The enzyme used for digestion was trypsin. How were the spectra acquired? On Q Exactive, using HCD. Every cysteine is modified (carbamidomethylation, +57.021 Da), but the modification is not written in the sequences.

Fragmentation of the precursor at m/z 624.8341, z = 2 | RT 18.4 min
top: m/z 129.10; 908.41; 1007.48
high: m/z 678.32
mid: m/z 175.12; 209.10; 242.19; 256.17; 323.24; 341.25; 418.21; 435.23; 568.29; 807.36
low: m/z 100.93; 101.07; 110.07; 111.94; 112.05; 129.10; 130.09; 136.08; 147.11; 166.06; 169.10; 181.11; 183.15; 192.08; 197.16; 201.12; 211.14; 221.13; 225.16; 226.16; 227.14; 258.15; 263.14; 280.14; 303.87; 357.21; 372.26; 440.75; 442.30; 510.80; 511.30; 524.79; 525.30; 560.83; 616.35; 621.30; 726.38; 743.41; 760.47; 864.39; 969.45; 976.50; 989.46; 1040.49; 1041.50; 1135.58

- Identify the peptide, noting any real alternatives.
  LKVTEGGEPYR [confident, 99%]

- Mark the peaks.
  imm Y = 136.08; y(1) = 175.12; internal VT = 201.12; b(2)-NH3 = 225.16; b(2) = 242.19; b(3)-H2O = 323.24; b(3) = 341.25; y(3)-NH3 = 418.21; y(3) = 435.23; b(4) = 442.30; y(10)++ = 568.29; y(5) = 621.30; y(6) = 678.32; y(7) = 807.36; y(8) = 908.41; y(9)-H2O = 989.46; y(9) = 1007.48; y(10) = 1135.58

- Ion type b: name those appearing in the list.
  b2, b3 and b4.

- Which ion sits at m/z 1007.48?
  The signal at m/z 1007.48 corresponds to y(9), namely the last 9 residues (VTEGGEPYR), charge 1+.

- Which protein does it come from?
  Neutral alpha-glucosidase AB (GANAB, Q14697), residues 268 to 278.